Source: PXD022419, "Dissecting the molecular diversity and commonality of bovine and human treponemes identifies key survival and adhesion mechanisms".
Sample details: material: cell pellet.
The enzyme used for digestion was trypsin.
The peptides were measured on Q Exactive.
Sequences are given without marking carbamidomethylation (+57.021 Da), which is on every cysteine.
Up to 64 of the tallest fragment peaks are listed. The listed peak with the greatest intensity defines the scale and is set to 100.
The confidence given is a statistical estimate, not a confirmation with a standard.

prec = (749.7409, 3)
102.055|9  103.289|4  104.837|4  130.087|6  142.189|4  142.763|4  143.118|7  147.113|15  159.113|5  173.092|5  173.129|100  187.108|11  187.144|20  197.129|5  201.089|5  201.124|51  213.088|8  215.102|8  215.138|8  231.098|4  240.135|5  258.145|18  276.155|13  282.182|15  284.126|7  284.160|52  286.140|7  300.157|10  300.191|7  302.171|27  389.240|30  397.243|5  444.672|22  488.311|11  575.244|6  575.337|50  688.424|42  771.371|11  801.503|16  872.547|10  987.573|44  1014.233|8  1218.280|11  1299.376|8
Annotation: y1 at 147.113, y2 at 276.155, y3 at 389.240, y4 at 488.311, y5 at 575.337, y6 at 688.424, y7 at 801.503, y8 at 872.547, y9 at 987.573, b2 at 201.124, b3 at 302.171, y1-NH3 at 130.087, y2-H2O at 258.145, b3-H2O at 284.160, b4-H2O at 397.243, a2 at 173.129, internal-SV-CO at 159.113, internal-TA at 173.092, internal-SV at 187.108, internal-LT-CO at 187.144, internal-LT-H2O at 197.129, internal-EA at 201.089, internal-TE-H2O at 213.088, internal-VD at 215.102, internal-LT at 215.138, internal-TE at 231.098, internal-ISV-H2O at 282.182, internal-AVD at 286.140, internal-DAI at 300.157, internal-ISV at 300.191, E immonium at 102.055
Leading candidate: SLTISGTEAETAVDAIISVLEK (0.99)
Chemical formula: C97H167N23O37; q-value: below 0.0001